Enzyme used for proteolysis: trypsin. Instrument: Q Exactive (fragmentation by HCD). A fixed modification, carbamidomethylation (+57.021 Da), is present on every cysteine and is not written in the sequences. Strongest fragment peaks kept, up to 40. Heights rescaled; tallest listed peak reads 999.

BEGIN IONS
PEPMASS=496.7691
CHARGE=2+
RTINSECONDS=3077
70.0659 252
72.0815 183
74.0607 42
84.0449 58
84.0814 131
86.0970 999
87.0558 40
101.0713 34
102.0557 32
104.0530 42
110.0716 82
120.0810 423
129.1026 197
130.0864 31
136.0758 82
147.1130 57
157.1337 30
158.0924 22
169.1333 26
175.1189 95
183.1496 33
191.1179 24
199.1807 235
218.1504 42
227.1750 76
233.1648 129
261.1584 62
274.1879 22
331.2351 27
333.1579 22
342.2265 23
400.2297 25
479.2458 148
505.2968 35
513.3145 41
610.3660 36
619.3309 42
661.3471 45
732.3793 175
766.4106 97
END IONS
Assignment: FLAFNAGPR
Reliability: 0.95
Modifications: none | Calculated mass: 991.5240 Da | Mass error: -0.3 ppm | Share of listed intensity explained: 55% | Bonds covered: 4 of 8 | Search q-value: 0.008
Interpreted peaks: 175.1189 y1 +R, 400.2297 y4 +AGP, 661.3471 y6 +FN, 732.3793 y7 +A, 261.1584 b2 +FL, 158.0924 y1-NH3, 233.1648 a2, 333.1579 internal AFN, 70.0659 immonium P, 86.0970 immonium L/I, 87.0558 immonium N, 120.0810 immonium F